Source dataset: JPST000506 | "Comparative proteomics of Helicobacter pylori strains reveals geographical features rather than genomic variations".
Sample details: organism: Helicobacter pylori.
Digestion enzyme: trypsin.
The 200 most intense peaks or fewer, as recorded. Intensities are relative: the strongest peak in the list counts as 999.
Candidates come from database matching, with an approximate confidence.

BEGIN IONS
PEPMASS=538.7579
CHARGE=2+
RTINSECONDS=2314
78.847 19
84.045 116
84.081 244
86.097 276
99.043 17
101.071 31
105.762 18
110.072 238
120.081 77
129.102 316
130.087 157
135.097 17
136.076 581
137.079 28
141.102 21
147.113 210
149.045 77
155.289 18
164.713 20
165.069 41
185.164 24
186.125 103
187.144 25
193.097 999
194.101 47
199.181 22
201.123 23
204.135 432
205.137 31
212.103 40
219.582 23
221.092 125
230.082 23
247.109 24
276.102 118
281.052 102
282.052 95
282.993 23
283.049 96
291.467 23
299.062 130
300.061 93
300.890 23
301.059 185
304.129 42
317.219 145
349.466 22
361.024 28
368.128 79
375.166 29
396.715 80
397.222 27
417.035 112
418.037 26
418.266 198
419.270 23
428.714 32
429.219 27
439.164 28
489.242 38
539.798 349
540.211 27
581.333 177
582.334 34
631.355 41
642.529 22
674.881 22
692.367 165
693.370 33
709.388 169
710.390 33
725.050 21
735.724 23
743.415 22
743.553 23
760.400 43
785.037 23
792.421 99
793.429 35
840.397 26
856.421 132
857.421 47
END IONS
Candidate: GYM(+15.99)QYTIGK
Confidence: 99%
Modifications: oxidation on M3 | Matched intensity: 69% | Bond coverage: 7 of 8 | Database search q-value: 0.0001 | Protein match: tRNA-specific 2-thiouridylase MnmA (mnmA, O25893) | Species: Helicobacter pylori
Fragment annotation: y_1 = 147.113, y_2 = 204.135, y_3 = 317.219, y_4 = 418.266, y_5 = 581.333, y_6 = 709.388, y_7 = 856.421, y_7++ = 428.714, b_2 = 221.092, b_3 = 368.128, y_1-H2O = 129.102, y_1-NH3 = 130.087, y_2-H2O = 186.125, y_4-NH3++ = 201.123, y_6-NH3 = 692.367, y_7-CH4SO = 792.421, y_7-CH4SO++ = 396.715, b_3-CH4SO = 304.129, a_2 = 193.097, int(M(+15.99)Q) = 276.102, int(YM(+15.99)Q) = 439.164, int(M(+15.99)QYT) = 540.211, imm(Q-NH3) = 84.045, imm(K-NH3) = 84.081, imm(L/I) = 86.097, imm(Q) = 101.071, imm(Y) = 136.076, imm(Y) iso1 = 137.079, a_2 iso1 = 194.101, y_2 iso1 = 205.137, y_4 iso1 = 419.270, y_7++ iso1 = 429.219, y_5 iso1 = 582.334, y_6-NH3 iso1 = 693.370, y_6 iso1 = 710.390, y_7-CH4SO iso1 = 793.429, y_7 iso1 = 857.421